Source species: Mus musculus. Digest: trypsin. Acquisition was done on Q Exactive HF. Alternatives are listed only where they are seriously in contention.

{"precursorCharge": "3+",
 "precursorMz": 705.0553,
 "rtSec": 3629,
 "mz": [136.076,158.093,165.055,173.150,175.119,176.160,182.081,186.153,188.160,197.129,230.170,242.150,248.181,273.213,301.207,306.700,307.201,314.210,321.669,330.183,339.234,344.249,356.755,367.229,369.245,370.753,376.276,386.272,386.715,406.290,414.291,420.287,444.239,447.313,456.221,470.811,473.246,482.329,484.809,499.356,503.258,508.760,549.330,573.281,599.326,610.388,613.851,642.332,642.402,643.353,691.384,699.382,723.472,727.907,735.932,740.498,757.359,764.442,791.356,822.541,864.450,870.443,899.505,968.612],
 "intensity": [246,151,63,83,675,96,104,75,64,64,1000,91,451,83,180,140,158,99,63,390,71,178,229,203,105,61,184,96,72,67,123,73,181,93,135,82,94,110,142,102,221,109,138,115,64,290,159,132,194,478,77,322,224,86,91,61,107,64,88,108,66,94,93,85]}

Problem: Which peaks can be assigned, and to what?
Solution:
175.119 y1 +R
503.258 y4 +AQE
330.183 y5^2 +R
444.239 y7^2 +LD
508.760 y8^2 +E
573.281 y9^2 +E
864.450 y14^2
386.272 b1 +[+229.1629]-R
499.356 b2 +I
314.210 b3^2 +Q
740.498 b4 +L
370.753 b4^2
420.287 b5^2 +V
968.612 b6 +E
484.809 b6^2
549.330 b7^2 +E
613.851 b8^2 +E
727.907 b10^2 +LD
158.093 y1-17
642.332 y5-17
321.669 y5-17^2
757.359 y6-17
870.443 y7-17
482.329 b2-17
610.388 b3-17
723.472 b4-17
822.541 b5-17
699.382 parent-17^3
242.150 int IQ
230.170 tag ion

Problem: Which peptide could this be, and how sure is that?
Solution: [+229.1629]-RIQLVEEELDRAQER
Confidence in the match: secure

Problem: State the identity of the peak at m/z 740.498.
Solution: The peak at m/z 740.498 comes from b4, that is, the first 4 residues (RIQL), charge 1+.

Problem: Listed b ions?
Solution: b1, b2, b3, b4, b5, b6, b7, b8 and b10.

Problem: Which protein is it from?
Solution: Tropomyosin beta chain (Tpm2, P58774), residues 91 to 105; number of other genes with the same peptide: 3.

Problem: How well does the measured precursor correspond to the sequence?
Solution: The m/z calculates to 705.0569, so the error is -2.3 ppm.